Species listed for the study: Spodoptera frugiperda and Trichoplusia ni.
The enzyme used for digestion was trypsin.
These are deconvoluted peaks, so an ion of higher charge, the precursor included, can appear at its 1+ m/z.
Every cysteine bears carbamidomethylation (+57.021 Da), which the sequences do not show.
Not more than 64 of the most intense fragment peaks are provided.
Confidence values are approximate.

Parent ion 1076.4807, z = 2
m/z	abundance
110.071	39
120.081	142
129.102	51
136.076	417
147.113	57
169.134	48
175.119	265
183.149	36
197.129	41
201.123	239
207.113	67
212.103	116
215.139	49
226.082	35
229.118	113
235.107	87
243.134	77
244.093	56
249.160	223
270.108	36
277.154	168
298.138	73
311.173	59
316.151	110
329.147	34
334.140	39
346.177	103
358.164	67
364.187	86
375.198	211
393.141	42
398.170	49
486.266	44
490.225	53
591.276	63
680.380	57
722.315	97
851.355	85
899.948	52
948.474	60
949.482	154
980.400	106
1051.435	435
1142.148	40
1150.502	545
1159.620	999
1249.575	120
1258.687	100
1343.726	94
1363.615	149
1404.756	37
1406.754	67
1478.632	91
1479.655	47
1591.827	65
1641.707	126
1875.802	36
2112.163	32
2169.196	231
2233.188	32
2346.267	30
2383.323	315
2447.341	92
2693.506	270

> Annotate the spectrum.
- 175.119: y1
- 375.198: y3
- 490.225: y4
- 591.276: y5
- 722.315: y6
- 851.355: y7
- 980.400: y8
- 1051.435: y9
- 1150.502: y10
- 1249.575: y11
- 1363.615: y12
- 1478.632: y13
- 1641.707: y14
- 1875.802: y16
- 277.154: b2
- 364.187: b3
- 346.177: b3-H2O
- 249.160: a2
- 201.123: int. LS
- 207.113: int. SF-CO
- 235.107: int. SF
- 329.147: int. DNV
- 393.141: int. YDN
- 398.170: int. SFY
- 120.081: imm(F)
- 136.076: imm(Y)

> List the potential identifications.
  YLSFYDNVVAEEMTDAER | near certain

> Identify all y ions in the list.
y1, y3, y4, y5, y6, y7, y8, y9, y10, y11, y12, y13, y14 and y16.

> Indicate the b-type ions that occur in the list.
b2 and b3.